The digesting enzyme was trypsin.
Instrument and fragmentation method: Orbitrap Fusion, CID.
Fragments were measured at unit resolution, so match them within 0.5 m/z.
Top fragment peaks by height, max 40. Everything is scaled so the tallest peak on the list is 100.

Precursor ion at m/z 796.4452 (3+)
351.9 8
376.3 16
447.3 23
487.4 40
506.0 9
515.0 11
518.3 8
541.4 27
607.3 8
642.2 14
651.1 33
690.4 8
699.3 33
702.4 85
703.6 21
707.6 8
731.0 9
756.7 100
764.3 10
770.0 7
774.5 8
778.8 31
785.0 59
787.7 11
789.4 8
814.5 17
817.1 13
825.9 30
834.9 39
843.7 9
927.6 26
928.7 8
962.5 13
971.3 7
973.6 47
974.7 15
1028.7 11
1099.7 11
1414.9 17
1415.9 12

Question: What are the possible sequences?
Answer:
* (+229.16)-VTDK(+42.01)VLTANSNPSSPSAAK(+229.16), very high, 99%

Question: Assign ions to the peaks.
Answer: 376.3 -> y1, 447.3 -> y2, 518.3 -> y3, 702.4 -> y5, 351.9 -> y5++, 789.4 -> y6, 973.6 -> y8, 487.4 -> y8++, 731.0 -> y13++, 787.7 -> y14++, 814.5 -> b5, 927.6 -> b6, 1028.7 -> b7, 515.0 -> b7++, 1099.7 -> b8, 607.3 -> b9++, 651.1 -> b10++, 1414.9 -> b11, 756.7 -> b12++, 843.7 -> b14++, 506.0 -> b7-H2O++, 642.2 -> b10-H2O++, 703.6 -> y5 M+1, 928.7 -> b6 M+1, 974.7 -> y8 M+1, 1415.9 -> b11 M+1